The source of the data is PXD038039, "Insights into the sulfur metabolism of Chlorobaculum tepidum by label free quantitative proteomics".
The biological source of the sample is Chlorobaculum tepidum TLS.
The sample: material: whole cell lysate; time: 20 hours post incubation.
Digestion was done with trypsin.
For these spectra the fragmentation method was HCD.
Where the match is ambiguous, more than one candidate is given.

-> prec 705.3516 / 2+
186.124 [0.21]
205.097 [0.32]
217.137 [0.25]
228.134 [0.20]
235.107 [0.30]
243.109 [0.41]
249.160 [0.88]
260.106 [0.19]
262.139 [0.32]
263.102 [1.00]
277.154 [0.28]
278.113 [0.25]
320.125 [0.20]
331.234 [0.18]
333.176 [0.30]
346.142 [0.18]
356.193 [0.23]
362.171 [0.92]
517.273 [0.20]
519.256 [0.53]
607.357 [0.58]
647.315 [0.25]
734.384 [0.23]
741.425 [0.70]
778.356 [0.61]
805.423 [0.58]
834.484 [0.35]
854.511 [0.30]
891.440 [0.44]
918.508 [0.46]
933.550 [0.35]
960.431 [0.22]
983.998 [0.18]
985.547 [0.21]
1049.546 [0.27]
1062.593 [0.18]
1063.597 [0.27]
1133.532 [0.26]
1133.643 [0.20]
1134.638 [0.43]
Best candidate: IYNQLMQWADK (0.90)
Modifications: none | Chemical formula: C64H96N16O18S | Monoisotopic mass: 1408.6809 Da | Mass error: +5.5 ppm | Explained intensity: 28% | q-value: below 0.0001 | Observed mass: 1408.689 Da | Stretches of unproven order: I1-Y2, N3-Q4, D10-K11
Fragment assignments: 249.160 (a2), 262.139 (y2), 277.154 (b2), 333.176 (y3), 356.193 (int. NQL), 519.256 (b4), 647.315 (y5), 778.356 (y6), 891.440 (b7), 1133.532 (y9)
Likely also present: FGDSATDTGKAEVQVALFTR (3+), giving 205.097 (b2), 320.125 (b3), 607.357 (y5), 834.484 (y7), 933.550 (y8), 1062.593 (y9)